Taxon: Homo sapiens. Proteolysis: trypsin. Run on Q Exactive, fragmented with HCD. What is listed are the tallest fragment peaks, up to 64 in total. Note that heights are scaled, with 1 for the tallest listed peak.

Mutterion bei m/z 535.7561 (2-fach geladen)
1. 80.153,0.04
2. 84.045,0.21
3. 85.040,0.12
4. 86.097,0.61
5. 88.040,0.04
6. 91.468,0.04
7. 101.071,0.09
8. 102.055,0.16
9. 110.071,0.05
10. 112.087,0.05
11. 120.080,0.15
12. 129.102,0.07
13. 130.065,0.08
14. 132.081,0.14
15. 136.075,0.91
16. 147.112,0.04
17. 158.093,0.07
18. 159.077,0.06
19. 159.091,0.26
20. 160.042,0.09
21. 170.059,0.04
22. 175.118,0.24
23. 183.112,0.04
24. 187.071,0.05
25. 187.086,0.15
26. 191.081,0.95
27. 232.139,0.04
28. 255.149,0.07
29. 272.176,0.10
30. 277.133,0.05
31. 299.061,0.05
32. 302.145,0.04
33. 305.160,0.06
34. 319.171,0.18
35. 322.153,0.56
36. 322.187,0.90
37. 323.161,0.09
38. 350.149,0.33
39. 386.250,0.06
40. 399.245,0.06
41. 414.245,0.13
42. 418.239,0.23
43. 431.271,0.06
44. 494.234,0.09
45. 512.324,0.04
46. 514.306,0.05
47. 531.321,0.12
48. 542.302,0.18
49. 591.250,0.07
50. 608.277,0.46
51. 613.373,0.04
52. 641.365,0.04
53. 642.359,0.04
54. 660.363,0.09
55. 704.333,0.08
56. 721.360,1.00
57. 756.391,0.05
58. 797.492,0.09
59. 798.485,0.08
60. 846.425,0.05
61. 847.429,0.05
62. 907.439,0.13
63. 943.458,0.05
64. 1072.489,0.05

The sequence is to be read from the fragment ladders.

Precursor m/z = 535.7561, charge = 2+, neutral mass = 1069.498 Da.

y series from the C-terminal end, starting value H2O + H+ (19.018):
y1 175.118: +156.100 = R
y2 322.187: +147.069 = F
y4 494.234: +172.047 = a gap (could be D + G, in either order)
y5 608.277: +114.043 = N
y6 721.360: +113.083 = L/I
y7 907.439: +186.079 = W
Gap between the last y ion and the whole peptide (MH+): 163.07 = Y

These singly charged ions give only part of the sequence: YWLN[gap 172.047]FR. Read L as L or I.

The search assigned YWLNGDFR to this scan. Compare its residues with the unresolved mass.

GD accounts for the 172.047 gap (calc. 172.048).
The whole peptide comes to 1069.498 Da, against 1069.498 measured.

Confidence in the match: very strong, 99%
Annotated peaks: y1 at 175.118, y2 at 322.187, y4 at 494.234, y5 at 608.277, y6 at 721.360, y7 at 907.439, b2 at 350.149, y1-NH3 at 158.093, y2-NH3 at 305.160, y5-NH3 at 591.250, y6-NH3 at 704.333, a2 at 322.153, Imm-L/I at 86.097, Imm-D at 88.040, Imm-R-NH3 at 112.087, Imm-F at 120.080, Imm-Y at 136.075, Imm-W at 159.091